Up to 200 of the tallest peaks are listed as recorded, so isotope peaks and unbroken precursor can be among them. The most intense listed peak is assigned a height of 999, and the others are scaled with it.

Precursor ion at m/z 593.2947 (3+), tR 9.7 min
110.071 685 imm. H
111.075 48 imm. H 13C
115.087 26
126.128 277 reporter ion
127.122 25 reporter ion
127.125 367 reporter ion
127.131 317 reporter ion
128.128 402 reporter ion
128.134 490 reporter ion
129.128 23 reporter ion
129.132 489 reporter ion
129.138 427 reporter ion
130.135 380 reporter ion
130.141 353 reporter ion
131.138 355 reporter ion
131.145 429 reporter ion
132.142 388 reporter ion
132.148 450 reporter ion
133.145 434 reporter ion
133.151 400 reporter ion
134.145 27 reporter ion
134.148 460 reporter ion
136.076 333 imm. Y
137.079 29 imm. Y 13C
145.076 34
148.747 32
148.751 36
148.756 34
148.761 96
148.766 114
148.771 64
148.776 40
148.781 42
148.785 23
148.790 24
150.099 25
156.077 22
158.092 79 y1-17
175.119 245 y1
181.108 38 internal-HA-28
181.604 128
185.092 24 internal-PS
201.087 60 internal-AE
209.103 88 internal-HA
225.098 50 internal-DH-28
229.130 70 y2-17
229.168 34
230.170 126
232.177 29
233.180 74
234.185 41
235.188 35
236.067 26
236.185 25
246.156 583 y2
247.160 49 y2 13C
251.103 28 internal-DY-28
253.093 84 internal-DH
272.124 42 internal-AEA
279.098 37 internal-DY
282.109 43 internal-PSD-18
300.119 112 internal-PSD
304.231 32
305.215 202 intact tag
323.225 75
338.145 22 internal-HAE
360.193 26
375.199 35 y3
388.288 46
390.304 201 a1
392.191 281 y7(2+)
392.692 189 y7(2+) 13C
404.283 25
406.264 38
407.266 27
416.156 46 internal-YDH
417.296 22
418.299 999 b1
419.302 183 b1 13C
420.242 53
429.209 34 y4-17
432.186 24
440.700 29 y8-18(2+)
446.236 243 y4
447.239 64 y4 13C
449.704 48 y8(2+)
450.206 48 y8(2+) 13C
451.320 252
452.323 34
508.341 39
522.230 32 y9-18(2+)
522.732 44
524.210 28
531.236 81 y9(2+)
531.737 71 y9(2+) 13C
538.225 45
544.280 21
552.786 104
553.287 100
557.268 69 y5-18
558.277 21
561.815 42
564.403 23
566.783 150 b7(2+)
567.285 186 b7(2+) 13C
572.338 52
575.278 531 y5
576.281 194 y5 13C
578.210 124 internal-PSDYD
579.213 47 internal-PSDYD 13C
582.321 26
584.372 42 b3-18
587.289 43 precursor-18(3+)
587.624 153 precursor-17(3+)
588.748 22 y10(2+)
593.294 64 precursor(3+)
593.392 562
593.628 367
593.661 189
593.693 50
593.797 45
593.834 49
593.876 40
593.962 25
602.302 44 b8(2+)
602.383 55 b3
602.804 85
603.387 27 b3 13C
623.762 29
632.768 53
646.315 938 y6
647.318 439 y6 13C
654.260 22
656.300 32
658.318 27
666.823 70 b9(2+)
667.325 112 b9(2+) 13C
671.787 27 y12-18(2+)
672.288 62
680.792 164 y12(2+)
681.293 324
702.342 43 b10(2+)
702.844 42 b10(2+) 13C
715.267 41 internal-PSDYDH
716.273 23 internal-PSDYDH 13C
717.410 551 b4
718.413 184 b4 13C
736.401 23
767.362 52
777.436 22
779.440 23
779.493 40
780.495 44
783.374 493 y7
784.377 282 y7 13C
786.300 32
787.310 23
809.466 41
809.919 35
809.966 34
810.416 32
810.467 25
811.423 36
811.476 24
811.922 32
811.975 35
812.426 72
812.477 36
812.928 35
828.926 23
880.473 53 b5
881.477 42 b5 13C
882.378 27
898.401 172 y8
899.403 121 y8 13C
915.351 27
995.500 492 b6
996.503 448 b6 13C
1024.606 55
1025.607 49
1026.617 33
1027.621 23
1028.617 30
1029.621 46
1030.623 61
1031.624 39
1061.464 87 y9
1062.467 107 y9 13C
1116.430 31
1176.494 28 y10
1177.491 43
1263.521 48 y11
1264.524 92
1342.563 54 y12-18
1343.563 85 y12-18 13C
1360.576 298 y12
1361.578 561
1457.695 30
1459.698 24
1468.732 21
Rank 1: (tmtpro)-LPSDYDHAEAEAR
Confidence: 0.99
Other candidates: none
Modifications: a TMTpro tag on the N-terminus; Calculated mass: 1776.8603 Da; From protein: Calumenin (Calu, O35887); Location: 259-271; Protein's organism: Mus musculus; Neutral mass: 1776.862 Da; Termini: one end was not made by the enzyme

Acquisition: The sample is from Mus musculus. Sample conditions: multiplex: pooled TMTpro-16plex channels of mixed experimental conditions. Protease: trypsin. Recorded with HCD fragmentation (instrument: Orbitrap Eclipse).